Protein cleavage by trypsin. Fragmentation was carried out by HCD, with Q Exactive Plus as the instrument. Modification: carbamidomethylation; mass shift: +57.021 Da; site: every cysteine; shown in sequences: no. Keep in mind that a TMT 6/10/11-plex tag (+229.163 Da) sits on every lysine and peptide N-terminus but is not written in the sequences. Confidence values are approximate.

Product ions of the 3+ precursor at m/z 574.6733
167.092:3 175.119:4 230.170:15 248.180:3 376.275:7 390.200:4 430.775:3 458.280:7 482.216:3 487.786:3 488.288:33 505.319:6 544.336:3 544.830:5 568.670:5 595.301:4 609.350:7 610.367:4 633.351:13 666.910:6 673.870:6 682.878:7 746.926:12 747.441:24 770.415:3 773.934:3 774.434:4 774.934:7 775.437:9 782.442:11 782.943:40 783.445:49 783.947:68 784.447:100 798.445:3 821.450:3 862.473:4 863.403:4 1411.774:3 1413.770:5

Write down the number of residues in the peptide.
The peptide is 8 residues long.

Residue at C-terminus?
Lysine, K.

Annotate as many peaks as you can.
y1+ = 376.275, y2+ = 505.319, y4+ = 747.441, y5+ = 862.473, y6++ = 610.367, y7++ = 666.910, b1+ = 390.200, b3++ = 430.775, b4++ = 488.288, b5++ = 544.830, b6++ = 609.350, b7++ = 673.870, parent-H2O+++ = 568.670, tag ion = 230.170

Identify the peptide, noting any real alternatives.
CLKDLEEK (99%)